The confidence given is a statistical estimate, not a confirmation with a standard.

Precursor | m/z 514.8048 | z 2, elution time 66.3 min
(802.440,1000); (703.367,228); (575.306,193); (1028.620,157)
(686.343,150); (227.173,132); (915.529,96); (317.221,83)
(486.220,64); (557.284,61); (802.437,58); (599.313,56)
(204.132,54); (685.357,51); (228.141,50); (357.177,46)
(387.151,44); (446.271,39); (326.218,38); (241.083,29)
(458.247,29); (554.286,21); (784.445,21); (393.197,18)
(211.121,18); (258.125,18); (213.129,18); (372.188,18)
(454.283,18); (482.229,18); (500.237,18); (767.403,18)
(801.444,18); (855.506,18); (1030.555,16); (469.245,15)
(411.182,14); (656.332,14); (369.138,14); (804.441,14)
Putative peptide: LIVQEEIGK, 99%
Elemental formula: C46H81N11O15; Theoretical neutral mass: 1027.5914 Da; Intensity explained: 42%; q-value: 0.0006; Neutral mass: 1027.595 Da; Order taken from the database: G8-K9
Ion assignments:
y2 204.132
b2 227.173
y3 317.221
int. VQE 357.177
int. QEE 387.151
y4 446.271
int. VQEE 486.220
int. QEEI 500.237
y5 575.306
y6-H2O 685.357
y6-NH3 686.343
y6 703.367
y7 802.437
y8 915.529

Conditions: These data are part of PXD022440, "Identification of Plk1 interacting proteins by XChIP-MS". The sample under study is from Xenopus laevis. Sample details: material: chromatin immunoprecipitate from sperm nuclei replicated in egg extract; extract: formaldehyde cross-linked chromatin immunoprecipitation, in-gel tryptic digest. Enzyme used for proteolysis: trypsin. Acquisition was done on TripleTOF 4600.